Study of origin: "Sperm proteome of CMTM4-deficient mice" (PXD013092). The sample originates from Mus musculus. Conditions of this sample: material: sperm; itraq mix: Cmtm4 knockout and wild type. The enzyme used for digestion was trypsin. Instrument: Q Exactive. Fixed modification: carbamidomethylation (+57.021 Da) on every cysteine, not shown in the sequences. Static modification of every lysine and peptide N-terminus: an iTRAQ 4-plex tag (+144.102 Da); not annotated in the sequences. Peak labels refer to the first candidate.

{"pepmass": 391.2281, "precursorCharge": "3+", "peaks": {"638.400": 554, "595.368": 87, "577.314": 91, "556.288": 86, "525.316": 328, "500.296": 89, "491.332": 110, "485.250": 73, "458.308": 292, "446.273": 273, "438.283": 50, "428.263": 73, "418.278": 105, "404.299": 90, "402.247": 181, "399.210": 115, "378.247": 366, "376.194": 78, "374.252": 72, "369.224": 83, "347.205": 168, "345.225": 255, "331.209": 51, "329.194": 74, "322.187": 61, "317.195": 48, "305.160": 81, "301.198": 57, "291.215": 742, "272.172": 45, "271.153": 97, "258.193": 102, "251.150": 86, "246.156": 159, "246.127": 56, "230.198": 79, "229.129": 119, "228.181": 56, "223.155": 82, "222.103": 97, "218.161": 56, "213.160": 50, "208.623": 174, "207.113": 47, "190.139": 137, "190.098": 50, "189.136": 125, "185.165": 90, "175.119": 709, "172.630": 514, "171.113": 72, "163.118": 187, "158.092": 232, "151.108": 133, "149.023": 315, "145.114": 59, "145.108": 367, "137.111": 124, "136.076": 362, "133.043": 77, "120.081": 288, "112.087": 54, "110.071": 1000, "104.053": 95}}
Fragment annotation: 175.119 [y1 +R]; 345.225 [y3 +VA]; 458.308 [y4 +L]; 595.368 [y5 +H]; 246.156 [b1 +T]; 347.205 [b2 +T]; 446.273 [b3 +V]; 577.314 [b4 +M]; 158.092 [y1-NH3]; 229.129 [y2-NH3]; 329.194 [b2-H2O]; 428.263 [b3-H2O]; 218.161 [a1]; 418.278 [a3]; 104.053 [imm. M]; 110.071 [imm. H]; 112.087 [imm. R-NH3]; 145.108 [intact tag]
ID: TTVMHLVAR
Probability correct: 0.99
Mods: only the fixed ones; Elemental formula: C48[13C]3H90N15[15N]O13S; Precursor error: -3.4 ppm; Explained intensity: 38%; Bonds covered: 7 of 8; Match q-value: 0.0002; Protein's organism: Mus musculus; Measured neutral mass: 1170.662 Da